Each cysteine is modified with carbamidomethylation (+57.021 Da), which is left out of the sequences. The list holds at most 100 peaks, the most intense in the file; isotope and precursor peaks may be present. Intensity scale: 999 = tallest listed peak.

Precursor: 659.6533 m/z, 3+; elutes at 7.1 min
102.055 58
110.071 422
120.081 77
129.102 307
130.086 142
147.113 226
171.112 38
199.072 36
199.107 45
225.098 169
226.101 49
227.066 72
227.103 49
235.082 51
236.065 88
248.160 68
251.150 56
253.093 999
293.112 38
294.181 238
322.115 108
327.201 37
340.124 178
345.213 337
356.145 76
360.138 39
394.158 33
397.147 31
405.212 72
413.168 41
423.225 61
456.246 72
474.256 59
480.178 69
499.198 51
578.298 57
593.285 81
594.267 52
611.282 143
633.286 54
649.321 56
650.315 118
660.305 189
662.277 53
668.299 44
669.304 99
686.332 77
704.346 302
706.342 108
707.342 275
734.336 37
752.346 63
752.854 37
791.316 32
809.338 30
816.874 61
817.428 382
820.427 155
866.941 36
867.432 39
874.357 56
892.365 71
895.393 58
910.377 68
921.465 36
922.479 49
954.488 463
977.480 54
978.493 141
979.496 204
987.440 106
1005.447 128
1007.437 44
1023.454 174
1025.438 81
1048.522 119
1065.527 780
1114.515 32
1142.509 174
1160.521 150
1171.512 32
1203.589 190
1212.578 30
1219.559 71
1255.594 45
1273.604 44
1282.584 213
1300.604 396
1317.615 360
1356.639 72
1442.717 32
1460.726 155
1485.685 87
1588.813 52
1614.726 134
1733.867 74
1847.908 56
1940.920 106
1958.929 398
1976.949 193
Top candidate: EDGSKYETIHLTEEPTK (prob. 0.99)
Precursor mass error: +0.3 ppm; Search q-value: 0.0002; Stretches of unproven order: G3-S4, Y6-E7, T12-E13
Fragment ions:
102.055,a1
110.071,immonium H
129.102,y1-H2O
130.086,y1-NH3
147.113,y1
227.066,b2-H2O
248.160,y2
327.201,y3-H2O
345.213,y3
356.145,EEP internal
360.138,TEE internal
394.158,YET internal
456.246,y4-H2O
474.256,y4
578.298,y15^3
662.277,b6-H2O
686.332,y6-H2O
704.346,y6
752.346,b13^2
791.316,b7-H2O
809.338,b7
816.874,b14^2
817.428,y7
866.941,y15^2
892.365,b8-H2O
910.377,b8
954.488,y8
1005.447,b9-H2O
1023.454,b9
1142.509,b10-H2O
1160.521,b10
1255.594,b11-H2O
1273.604,b11
1356.639,b12-H2O
1442.717,y12-H2O
1460.726,y12
1485.685,b13-H2O
1588.813,y13
1614.726,b14-H2O
1847.908,y16
1976.949,prec

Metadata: Peptides were generated by digestion with trypsin. Source instrument: Orbitrap Fusion Lumos.